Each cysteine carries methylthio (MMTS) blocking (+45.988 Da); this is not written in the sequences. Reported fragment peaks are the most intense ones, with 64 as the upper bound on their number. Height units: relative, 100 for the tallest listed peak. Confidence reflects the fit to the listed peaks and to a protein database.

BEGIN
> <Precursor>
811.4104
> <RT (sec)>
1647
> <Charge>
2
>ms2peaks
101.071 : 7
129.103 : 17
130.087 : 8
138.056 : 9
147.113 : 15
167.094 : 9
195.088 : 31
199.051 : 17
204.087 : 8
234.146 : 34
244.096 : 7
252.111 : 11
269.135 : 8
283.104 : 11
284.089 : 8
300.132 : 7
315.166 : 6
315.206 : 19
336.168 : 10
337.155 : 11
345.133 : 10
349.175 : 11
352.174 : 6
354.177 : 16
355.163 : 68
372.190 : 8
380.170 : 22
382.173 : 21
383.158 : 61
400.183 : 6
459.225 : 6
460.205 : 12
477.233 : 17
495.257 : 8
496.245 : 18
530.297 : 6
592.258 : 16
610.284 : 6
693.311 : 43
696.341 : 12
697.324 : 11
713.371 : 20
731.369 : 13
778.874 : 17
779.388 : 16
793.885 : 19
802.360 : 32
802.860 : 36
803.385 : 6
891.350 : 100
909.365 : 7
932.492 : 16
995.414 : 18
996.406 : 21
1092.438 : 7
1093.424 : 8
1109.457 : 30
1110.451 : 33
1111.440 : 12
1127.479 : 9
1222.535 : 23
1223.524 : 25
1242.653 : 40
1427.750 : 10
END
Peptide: GHGQPNVGTMLGSAPAK
Match probability: 0.90
Modified residues: none | Chemical formula: C68H112N22O22S | Theoretical neutral mass: 1620.8042 Da | Precursor mass error: +1.2 ppm | Matched intensity: 19% | Bonds covered: 7 of 16 | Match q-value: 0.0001 | From protein: Large ribosomal subunit protein uL11m (MRPL19, P53875) | Location: 90-106 | Species: Saccharomyces cerevisiae | Measured neutral mass: 1620.806 Da | Order taken from the database: G1-H2, P5-V7, G8-L11, G12-A14, P15-A16
Peak labels: 101.071 (Imm-Q); 129.103 (y1-18); 130.087 (y1-17); 147.113 (y1); 167.094 (a2); 195.088 (b2); 252.111 (b3); 315.206 (y3); 352.174 (a4); 380.170 (b4); 530.297 (y6); 610.284 (b13-17^2+); 932.492 (y10); 1242.653 (y13); 1427.750 (y15)

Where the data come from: Sample organism: Saccharomyces cerevisiae. The sample: material: mitochondria; method: Orbitrap Exploris 480, DDA positive mode. Proteolysis: trypsin.